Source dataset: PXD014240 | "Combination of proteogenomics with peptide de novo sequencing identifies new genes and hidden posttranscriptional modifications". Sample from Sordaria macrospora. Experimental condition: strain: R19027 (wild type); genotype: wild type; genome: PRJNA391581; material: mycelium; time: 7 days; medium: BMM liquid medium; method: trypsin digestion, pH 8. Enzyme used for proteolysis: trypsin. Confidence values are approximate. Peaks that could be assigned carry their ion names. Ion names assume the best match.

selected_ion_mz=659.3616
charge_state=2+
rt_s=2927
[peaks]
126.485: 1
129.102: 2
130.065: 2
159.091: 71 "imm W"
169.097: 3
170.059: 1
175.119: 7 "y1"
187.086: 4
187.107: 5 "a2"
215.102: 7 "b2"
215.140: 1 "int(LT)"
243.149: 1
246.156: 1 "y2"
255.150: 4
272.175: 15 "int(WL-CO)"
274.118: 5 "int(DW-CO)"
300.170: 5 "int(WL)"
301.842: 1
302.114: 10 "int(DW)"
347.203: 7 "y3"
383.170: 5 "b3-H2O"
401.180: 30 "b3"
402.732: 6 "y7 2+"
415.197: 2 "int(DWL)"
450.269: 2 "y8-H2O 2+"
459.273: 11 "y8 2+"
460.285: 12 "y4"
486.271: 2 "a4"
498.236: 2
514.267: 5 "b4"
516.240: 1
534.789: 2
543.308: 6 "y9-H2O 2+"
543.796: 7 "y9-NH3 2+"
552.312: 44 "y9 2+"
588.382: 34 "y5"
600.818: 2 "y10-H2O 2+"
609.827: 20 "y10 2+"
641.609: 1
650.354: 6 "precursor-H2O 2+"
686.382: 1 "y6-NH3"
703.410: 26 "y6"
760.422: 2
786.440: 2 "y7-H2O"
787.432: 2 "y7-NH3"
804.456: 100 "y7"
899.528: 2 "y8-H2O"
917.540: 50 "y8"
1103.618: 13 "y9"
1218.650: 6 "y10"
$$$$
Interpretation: VDWLTDKLTAR
Conf.: 99%
PTMs: none; Bond coverage: 10 of 10; From protein: ATP-dependent RNA helicase eIF4A (SMACR_00367, A0A8S8ZRD4); Location: 276-286; Species: Sordaria macrospora; Neutral mass: 1316.709 Da; Order not shown by the fragments: none